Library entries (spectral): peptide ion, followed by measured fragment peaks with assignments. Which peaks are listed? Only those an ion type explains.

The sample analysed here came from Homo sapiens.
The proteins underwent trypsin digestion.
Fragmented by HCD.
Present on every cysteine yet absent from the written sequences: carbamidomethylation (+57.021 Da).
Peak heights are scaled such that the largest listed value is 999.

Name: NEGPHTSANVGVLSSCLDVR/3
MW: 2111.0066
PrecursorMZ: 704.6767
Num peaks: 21
175.120 96 y1
201.124 60 internal LS
256.166 60 internal VGV
274.187 394 y2
389.214 70 y3
502.299 74 y4
524.231 107 b11-NH3 2+
532.744 139 b11 2+
582.282 89 b12 2+
662.325 121 y5
749.362 428 y6
794.350 66 b8
836.394 999 y7
908.384 322 b9
931.477 59 y8-H2O
949.479 539 y8
1007.461 111 b10
1047.449 98 b11-NH3
1064.477 653 b11
1105.569 172 y10
1163.547 260 b12
Est. probability: 0.99